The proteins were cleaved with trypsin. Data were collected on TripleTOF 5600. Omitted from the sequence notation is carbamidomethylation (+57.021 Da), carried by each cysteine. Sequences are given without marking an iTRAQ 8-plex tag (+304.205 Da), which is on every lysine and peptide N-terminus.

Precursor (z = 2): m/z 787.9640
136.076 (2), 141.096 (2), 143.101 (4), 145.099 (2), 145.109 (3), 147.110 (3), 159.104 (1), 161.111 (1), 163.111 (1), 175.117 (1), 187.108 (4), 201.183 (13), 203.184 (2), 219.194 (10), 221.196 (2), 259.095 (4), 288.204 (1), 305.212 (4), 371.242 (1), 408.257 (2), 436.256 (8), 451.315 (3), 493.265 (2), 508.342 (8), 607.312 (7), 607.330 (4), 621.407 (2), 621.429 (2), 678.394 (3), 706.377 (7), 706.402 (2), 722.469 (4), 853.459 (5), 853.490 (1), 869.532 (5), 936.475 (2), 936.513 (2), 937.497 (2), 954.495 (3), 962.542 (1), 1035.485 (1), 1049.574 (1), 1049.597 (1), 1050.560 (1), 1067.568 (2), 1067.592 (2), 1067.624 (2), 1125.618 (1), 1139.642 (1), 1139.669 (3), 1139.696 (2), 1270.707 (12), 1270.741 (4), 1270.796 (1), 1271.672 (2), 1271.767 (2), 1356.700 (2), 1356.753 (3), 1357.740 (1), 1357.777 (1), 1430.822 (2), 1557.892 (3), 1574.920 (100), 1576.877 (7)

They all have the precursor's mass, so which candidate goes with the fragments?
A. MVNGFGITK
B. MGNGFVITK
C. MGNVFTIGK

Answer: C
Looking at matched b and y ions, we get 7 for A, 5 for B and 13 for C.

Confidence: 99%
Annotation:
| m/z | ion |
|---|---|
| 305.212 | intact tag |
| 408.257 | a1 |
| 436.256 | b1 |
| 451.315 | y1 |
| 493.265 | b2 |
| 508.342 | y2 |
| 607.312 | b3 |
| 621.429 | y3 |
| 678.394 | a4 |
| 706.377 | b4 |
| 722.469 | y4 |
| 853.459 | b5 |
| 869.532 | y5 |
| 936.475 | b6-18 |
| 954.495 | b6 |
| 1049.574 | b7-18 |
| 1050.560 | b7-17 |
| 1067.592 | b7 |
| 1139.669 | y8 |
| 1574.920 | prec |